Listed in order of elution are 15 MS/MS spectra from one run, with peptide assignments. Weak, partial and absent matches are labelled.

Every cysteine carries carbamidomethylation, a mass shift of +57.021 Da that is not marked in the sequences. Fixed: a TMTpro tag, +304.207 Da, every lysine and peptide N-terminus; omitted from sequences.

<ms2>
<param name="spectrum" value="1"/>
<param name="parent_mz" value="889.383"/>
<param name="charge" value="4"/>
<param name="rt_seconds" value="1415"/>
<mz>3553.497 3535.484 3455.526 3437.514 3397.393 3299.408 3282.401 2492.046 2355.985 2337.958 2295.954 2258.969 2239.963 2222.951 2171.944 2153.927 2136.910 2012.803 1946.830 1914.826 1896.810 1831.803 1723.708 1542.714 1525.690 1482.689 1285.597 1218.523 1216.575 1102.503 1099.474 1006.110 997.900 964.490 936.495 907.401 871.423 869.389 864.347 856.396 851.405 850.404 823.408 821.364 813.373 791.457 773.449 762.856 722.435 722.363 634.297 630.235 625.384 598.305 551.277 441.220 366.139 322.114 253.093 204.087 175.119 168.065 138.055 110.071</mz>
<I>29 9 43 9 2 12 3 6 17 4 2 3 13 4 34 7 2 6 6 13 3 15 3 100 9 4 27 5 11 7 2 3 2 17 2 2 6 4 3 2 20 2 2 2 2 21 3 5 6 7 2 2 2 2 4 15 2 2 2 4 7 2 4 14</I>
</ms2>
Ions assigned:
175.119,y1 +R
441.220,y3 +HE
821.364,y6 +HQD
1218.523,y10
1542.714,y13 +PAR
1831.803,y16 +SSD
1946.830,y17 +D
2171.944,y19 +PQ
864.347,y22^3 +HDS(ph)
722.363,b5
851.405,b6 +E
964.490,b7 +L
551.277,b8^2 +H
1216.575,b9 +D
1723.708,b13
2012.803,b16 +SSD
1525.690,y13-NH3
762.856,y13-H2O^2
907.401,y16-H2O^2
2153.927,y19-H2O
2355.985,y21-H3PO4
1285.597,b10-H3PO4
813.373,b13-H3PO4^2
1914.826,b16-H3PO4
997.900,b16-H2O^2
3282.401,b28-H3PO4
823.408,a6
936.495,a7
253.093,internal HD
630.235,internal PQDSSD
110.071,Imm-H
Interpretation: GGSSEELHDS(ph)PQDSSDPARPGNEHQDHER, high
Modified residues: phosphorylation on S10
Elemental formula: C133[13C]7H214N45[15N]2O60P
Residues whose order the peaks leave open: G1-E5, P11-Q12, S14-D16, P17-R19, P20-E23, H24-D26, H27-E28

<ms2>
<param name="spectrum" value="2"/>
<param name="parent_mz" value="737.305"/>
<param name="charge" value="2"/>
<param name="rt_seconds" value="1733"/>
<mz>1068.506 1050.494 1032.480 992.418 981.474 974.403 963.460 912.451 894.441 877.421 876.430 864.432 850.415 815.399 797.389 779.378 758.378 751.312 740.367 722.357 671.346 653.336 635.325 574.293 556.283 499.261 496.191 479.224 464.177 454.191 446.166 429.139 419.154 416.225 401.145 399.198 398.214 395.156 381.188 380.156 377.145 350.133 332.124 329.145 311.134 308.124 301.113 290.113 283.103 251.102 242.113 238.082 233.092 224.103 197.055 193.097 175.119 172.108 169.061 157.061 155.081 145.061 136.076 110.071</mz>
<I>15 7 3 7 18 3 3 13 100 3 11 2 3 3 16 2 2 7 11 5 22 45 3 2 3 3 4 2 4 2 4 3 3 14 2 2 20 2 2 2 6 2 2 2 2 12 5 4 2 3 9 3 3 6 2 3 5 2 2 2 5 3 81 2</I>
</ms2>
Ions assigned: no ion series assigned
Interpretation: no reliable match

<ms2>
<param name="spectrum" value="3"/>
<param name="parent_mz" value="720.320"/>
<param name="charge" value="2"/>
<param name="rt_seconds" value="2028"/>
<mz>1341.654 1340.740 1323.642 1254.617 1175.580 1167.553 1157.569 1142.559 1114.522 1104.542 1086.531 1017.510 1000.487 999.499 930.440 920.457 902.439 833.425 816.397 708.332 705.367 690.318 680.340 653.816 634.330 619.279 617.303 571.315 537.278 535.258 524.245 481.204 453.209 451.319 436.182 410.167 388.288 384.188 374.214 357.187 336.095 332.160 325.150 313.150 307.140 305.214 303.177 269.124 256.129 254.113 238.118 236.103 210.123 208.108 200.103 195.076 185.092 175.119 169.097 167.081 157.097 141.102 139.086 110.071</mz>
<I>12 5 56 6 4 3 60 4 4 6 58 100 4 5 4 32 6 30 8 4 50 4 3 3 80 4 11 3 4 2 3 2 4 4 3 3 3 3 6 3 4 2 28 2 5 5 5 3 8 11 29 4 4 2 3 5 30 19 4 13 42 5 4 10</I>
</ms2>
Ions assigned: no ion series assigned
Interpretation: no confident match

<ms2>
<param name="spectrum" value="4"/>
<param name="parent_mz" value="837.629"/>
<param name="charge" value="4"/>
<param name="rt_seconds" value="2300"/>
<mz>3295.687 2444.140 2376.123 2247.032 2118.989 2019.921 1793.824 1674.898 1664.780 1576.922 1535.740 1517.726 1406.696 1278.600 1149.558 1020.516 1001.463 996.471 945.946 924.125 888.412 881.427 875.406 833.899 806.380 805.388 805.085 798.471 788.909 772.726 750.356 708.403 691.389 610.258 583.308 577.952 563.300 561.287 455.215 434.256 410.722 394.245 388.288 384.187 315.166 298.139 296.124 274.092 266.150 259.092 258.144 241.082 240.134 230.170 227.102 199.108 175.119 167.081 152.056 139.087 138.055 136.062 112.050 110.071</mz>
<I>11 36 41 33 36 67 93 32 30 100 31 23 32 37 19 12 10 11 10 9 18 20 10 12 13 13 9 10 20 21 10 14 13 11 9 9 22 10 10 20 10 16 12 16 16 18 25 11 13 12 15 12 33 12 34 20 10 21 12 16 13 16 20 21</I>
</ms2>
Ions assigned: no ion series assigned
Interpretation: unidentified

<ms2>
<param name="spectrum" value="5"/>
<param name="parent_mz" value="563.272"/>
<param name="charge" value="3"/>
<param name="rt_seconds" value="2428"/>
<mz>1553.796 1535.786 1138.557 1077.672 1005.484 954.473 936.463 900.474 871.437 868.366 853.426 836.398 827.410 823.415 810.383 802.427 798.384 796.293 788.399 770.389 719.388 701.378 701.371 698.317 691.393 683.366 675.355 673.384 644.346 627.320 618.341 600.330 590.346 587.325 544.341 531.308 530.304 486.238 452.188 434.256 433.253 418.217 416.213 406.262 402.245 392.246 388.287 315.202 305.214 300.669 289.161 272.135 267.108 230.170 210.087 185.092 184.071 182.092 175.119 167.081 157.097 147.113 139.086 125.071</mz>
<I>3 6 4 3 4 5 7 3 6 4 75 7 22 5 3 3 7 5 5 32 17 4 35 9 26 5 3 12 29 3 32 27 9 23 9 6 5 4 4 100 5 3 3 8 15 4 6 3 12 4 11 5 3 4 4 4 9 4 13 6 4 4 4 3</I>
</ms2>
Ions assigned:
175.119,y1 +R
289.161,y2 +N
402.245,y3 +L
530.304,y4 +Q
587.325,y5 +G
644.346,y6 +G
701.371,y7 +G
868.366,y8 +S(ph)
434.256,b1 +E
531.308,b2 +P
618.341,b3 +S
719.388,b4 +T
272.135,y2-NH3
627.320,y6-NH3
770.389,y8-H3PO4
871.437,y9-H3PO4
600.330,b3-H2O
701.378,b4-H2O
802.427,b5-H2O
406.262,a1
590.346,a3
691.393,a4
157.097,internal PS-CO
167.081,internal PS-H2O
185.092,internal PS
305.214,cleaved tag
Interpretation: EPSTTS(ph)GGGQLNR, high; EPSTT(ph)SGGGQLNR, very low
Too few site-determining ions to place the modification firmly.
Modified residues: phosphorylation on S6
Elemental formula: C59[13C]7H112N19[15N]2O28P
Taxon: Rattus norvegicus
Residues whose order the peaks leave open: none

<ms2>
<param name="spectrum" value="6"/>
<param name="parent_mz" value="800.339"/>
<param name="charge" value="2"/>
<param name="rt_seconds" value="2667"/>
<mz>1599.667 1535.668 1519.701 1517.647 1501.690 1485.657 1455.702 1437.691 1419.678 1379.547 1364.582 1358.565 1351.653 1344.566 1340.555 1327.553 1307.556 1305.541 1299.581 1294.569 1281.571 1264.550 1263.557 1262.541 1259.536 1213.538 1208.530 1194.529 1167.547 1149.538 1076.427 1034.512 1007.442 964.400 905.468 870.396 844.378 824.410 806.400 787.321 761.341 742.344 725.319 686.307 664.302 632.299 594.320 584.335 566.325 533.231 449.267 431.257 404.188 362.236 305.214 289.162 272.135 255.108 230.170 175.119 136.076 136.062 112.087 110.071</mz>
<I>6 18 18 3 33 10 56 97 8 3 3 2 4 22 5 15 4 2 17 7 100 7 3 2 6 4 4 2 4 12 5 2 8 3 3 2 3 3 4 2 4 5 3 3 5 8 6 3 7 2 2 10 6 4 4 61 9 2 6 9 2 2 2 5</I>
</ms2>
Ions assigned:
175.119,y1 +R
289.162,y2 +N
404.188,y3 +D
533.231,y4 +E
632.299,y5 +V
761.341,y6 +E
362.236,b1 +G
272.135,y2-NH3
844.378,y7-CH4SO
1007.442,y8-CH4SO
431.257,b2-H3PO4
594.320,b3-H3PO4
870.396,b5-H3PO4
1213.538,b8-H3PO4
664.302,a3
1599.667,prec
112.087,Imm-R-NH3
136.076,Imm-Y
305.214,cleaved tag
Interpretation: GS(ph)YM(ox)EVEDNR, very high
Modified residues: phosphorylation on S2 and oxidation on M4
Elemental formula: C56[13C]7H100N15[15N]2O27PS
Taxon: Rattus norvegicus
Residues whose order the peaks leave open: S2-M4

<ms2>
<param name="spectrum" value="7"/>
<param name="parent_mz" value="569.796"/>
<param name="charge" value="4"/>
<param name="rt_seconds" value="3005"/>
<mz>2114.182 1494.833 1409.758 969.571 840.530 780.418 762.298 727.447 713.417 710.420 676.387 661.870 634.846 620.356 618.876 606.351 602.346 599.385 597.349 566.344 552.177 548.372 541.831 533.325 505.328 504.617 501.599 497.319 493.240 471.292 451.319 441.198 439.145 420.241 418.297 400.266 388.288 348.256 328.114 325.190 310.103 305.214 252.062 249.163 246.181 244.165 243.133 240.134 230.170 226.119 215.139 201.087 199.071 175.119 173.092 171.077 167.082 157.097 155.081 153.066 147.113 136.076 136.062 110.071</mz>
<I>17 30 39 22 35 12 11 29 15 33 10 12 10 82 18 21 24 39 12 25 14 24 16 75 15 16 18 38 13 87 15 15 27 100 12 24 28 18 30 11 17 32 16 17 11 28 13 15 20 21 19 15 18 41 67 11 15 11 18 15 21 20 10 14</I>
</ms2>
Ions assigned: no ion series assigned
Interpretation: no reliable match

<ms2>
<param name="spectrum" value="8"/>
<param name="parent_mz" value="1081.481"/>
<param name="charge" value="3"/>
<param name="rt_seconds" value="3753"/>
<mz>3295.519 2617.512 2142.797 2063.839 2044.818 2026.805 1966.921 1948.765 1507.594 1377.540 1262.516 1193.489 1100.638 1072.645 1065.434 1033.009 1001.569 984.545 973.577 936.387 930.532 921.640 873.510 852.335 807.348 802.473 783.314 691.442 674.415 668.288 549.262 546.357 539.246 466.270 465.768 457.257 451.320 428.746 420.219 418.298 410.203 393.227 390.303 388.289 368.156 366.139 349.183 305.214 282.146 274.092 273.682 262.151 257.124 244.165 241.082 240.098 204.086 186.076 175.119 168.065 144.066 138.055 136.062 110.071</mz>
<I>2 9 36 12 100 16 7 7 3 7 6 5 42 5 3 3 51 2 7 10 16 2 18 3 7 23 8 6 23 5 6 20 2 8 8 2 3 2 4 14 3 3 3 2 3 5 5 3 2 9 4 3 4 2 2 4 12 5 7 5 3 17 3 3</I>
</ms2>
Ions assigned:
175.119,y1 +R
262.151,y2 +S
349.183,y3 +S
420.219,y4 +A
549.262,y5 +E
807.348,y7 +EE
936.387,y8 +E
1065.434,y9 +E
1193.489,y10 +Q
2142.797,y18
418.298,b1 +I
546.357,b2 +Q
674.415,b3 +Q
802.473,b4 +Q
873.510,b5 +A
930.532,b6 +G
1001.569,b7 +A
1100.638,b8 +V
1262.516,y11-H3PO4
1377.540,y12-H3PO4
2044.818,y18-H3PO4
984.545,b7-NH3
390.303,a1
973.577,a7
1072.645,a8
257.124,internal QQ
282.146,internal PPS
410.203,internal PPSQ
539.246,internal PPSQE
668.288,internal PPSQEE
305.214,cleaved tag
Interpretation: IQQQAGAVPPSQEEDS(ph)QEEEEEASSR, very high
Modified residues: phosphorylation on S16
Elemental formula: C122[13C]7H206N35[15N]2O58P
Taxon: Rattus norvegicus
Residues whose order the peaks leave open: P9-S16

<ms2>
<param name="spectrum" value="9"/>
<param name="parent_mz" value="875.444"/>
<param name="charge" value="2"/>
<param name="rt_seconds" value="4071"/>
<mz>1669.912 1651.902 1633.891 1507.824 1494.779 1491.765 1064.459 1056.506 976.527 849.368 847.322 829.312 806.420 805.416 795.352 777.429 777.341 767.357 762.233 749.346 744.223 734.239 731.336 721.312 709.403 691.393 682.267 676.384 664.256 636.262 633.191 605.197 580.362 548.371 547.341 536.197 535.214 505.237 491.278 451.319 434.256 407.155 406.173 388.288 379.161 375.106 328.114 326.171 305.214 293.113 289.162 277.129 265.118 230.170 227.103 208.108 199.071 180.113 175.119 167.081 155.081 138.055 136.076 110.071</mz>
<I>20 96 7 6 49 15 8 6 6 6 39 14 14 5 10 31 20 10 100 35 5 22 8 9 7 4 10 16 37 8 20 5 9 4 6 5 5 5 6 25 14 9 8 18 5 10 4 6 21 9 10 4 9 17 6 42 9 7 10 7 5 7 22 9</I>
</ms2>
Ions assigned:
451.319,y1 +K
580.362,y2 +E
709.403,y3 +E
434.256,b1 +E
547.341,b2 +L
676.384,b3 +E
777.429,b4 +T
691.393,y3-H2O
976.527,y6-H3PO4
305.214,cleaved tag
Interpretation: ELETPS(ph)EEK, high
Modified residues: phosphorylation on S6
Elemental formula: C60[13C]14H123N12[15N]4O29P
Taxon: Rattus norvegicus
Residues whose order the peaks leave open: P5-S6

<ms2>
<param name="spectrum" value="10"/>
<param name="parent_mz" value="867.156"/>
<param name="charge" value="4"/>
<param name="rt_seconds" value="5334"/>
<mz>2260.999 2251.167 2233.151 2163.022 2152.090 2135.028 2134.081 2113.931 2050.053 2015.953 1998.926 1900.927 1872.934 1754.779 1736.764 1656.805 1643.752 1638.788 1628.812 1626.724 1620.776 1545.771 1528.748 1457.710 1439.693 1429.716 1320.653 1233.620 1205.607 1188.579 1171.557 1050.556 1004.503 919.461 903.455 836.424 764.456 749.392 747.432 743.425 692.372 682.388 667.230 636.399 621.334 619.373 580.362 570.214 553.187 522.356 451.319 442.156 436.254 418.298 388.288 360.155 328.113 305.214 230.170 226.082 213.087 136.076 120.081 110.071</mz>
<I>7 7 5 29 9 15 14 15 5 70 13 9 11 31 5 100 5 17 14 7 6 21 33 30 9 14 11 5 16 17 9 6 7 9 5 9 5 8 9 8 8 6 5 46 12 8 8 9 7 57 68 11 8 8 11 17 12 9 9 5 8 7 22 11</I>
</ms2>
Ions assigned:
451.319,y1 +K
522.356,y2 +A
636.399,y3 +N
764.456,y4 +Q
1205.607,y8
436.254,b1 +M
621.334,b3 +GQ
692.372,b4 +A
749.392,b5 +G
836.424,b6 +S
1050.556,b8 +TI
1626.724,b13
1754.779,b14 +Q
2113.931,b17 +PFD
2260.999,b18 +F
619.373,y3-NH3
747.432,y4-NH3
1188.579,y8-NH3
919.461,b7-H2O
1233.620,b10-H3PO4
1320.653,b11-H3PO4
1457.710,b12-H3PO4
1528.748,b13-H3PO4
1656.805,b14-H3PO4
1736.764,b14-H2O
1900.927,b16-H3PO4
2015.953,b17-H3PO4
2163.022,b18-H3PO4
213.087,internal PD
328.113,internal PDD
360.155,internal PFD
442.156,internal PDDN
570.214,internal PDDNQ
110.071,Imm-H
120.081,Imm-F
305.214,cleaved tag
Interpretation: MGQAGSTIS(ph)NSHAQPFDFPDDNQNAK, moderate; MGQAGSTISNS(ph)HAQPFDFPDDNQNAK, very low; MGQAGST(ph)ISNSHAQPFDFPDDNQNAK, very low
Too few site-determining ions to place the modification firmly.
Taxon: Rattus norvegicus

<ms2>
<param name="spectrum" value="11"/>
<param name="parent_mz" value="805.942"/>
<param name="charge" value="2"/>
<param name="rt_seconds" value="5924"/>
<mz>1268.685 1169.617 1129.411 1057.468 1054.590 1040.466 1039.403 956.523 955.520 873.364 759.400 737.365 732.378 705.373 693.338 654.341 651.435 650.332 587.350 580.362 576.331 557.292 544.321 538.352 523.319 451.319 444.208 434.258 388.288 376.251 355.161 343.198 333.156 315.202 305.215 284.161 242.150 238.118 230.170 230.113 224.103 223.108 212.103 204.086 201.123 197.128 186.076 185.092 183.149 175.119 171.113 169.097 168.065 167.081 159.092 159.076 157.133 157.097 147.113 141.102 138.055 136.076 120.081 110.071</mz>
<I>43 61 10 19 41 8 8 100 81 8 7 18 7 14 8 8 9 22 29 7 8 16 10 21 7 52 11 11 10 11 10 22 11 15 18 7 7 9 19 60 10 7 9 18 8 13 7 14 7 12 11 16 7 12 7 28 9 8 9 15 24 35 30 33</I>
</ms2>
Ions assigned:
451.319,y1 +K
538.352,y2 +S
1054.590,y6
1169.617,y7 +D
557.292,b2 +HD
110.071,Imm-H
159.092,Imm-W
305.215,cleaved tag
Interpretation: HDQWTTSK, low

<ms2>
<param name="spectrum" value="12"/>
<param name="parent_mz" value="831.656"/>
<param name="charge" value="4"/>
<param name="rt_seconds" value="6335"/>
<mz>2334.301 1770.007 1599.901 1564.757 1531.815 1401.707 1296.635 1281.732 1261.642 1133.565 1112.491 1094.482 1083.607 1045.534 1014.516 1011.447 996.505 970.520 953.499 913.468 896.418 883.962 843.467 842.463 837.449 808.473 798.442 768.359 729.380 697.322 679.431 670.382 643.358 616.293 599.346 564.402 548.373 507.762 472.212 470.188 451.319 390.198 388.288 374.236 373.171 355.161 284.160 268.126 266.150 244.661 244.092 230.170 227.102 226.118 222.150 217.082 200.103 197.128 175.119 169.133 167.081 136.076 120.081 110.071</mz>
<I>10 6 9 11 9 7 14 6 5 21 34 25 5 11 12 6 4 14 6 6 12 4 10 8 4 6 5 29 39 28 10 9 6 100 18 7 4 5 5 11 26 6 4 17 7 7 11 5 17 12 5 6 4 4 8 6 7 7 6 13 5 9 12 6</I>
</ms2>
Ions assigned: no ion series assigned
Interpretation: no peptide assigned

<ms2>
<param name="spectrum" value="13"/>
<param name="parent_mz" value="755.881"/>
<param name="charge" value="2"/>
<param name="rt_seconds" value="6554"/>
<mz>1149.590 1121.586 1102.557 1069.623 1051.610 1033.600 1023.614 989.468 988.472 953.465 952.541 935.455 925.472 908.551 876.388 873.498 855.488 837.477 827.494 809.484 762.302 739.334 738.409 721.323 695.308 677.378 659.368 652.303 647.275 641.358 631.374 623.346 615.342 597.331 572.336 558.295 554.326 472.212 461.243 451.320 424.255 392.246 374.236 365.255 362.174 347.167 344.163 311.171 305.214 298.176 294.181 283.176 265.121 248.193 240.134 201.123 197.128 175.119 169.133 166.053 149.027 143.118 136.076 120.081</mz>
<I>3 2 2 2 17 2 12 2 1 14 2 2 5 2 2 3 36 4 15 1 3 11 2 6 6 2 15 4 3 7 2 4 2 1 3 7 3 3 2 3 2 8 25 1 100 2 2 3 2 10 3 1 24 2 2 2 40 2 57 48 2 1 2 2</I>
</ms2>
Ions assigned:
166.053,y1 +M(ox)
265.121,y2 +V
362.174,y3 +P
461.243,y4 +V
558.295,y5 +P
472.212,b1 +S(ph)
953.465,b6
1149.590,b8 +PV
201.123,y2-CH4SO
298.176,y3-CH4SO
344.163,y3-H2O
572.336,b3-H3PO4
652.303,b3-H2O
659.368,b4-H3PO4
739.334,b4-H2O
855.488,b6-H3PO4
935.455,b6-H2O
952.541,b7-H3PO4
1051.610,b8-H3PO4
925.472,a6
1121.586,a8
169.133,internal PV-CO
197.128,internal PV
294.181,internal PVP
305.214,cleaved tag
Interpretation: S(ph)PTSPVPVPVM(ox), moderate; SPTS(ph)PVPVPVM(ox), very low; SPT(ph)SPVPVPVM(ox), very low
Too few site-determining ions to place the modification firmly.
Taxon: Rattus norvegicus

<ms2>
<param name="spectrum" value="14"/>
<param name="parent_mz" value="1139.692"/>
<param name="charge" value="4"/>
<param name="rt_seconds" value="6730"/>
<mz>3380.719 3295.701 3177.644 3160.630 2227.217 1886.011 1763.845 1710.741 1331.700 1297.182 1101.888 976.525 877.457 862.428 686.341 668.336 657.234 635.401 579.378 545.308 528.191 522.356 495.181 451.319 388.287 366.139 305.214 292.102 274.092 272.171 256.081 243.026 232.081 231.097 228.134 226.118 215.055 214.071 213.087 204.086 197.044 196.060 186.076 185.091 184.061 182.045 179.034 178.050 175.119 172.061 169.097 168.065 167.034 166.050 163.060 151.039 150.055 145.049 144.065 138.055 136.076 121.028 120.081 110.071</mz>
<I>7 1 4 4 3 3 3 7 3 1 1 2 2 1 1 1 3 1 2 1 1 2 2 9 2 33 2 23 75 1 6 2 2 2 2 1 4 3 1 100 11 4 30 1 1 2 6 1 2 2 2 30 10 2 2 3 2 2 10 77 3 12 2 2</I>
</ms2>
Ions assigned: no ion series assigned
Interpretation: no confident match

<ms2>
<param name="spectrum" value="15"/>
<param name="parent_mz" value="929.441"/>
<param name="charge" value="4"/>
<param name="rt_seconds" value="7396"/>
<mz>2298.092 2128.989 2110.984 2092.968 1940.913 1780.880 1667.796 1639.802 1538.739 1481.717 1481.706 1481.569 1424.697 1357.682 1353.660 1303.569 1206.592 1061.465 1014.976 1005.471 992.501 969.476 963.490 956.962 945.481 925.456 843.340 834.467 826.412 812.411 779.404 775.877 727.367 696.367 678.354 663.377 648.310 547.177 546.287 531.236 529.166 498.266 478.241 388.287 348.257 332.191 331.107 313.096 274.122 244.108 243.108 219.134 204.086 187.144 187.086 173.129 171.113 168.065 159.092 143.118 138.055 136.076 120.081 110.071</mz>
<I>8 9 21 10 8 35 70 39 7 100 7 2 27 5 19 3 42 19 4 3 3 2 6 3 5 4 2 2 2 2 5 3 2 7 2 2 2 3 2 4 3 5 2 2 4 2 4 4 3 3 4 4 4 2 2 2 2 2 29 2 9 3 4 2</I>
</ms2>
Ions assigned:
219.134,y2 +SI
498.266,y5 +HAA
696.367,y7 +PT
1061.465,y10 +PST(ph)
531.236,y10^2
1303.569,y12 +NQ
663.377,b3 +RSD
332.191,b3^2
992.501,b6 +AEE
546.287,b7^2 +V
1206.592,b8 +D
1353.660,b9 +F
1424.697,b10 +A
1481.717,b11 +G
1667.796,b12 +W
1780.880,b13 +L
1940.913,b14 +C
2128.989,b16 +ST
678.354,y7-H2O
779.404,y8-H3PO4
963.490,y10-H3PO4
1005.471,b15-H2O^2
2110.984,b16-H2O
1639.802,a12
143.118,internal IG-CO
171.113,internal IG
243.108,internal NQ
244.108,internal GW
274.122,internal LC
478.241,internal PTHAA
110.071,Imm-H
120.081,Imm-F
159.092,Imm-W
Interpretation: RSDAEEVDFAGWLCSTIGLNQPST(ph)PTHAASI, high; RSDAEEVDFAGWLCSTIGLNQPS(ph)TPTHAASI, very low
Too few site-determining ions to place the modification firmly.
Modified residues: phosphorylation on T24
Elemental formula: C151[13C]7H246N41[15N]2O56PS
Taxon: Rattus norvegicus
Residues whose order the peaks leave open: R1-D3, A4-E6, S15-T16, I17-L19, N20-Q21, P22-T24, P25-T26, H27-A29, S30-I31

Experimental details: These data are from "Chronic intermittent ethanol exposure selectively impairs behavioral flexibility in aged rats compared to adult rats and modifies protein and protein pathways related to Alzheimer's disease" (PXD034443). The origin of the sample is Rattus norvegicus. Protease used: trypsin. Measured on Q Exactive HF.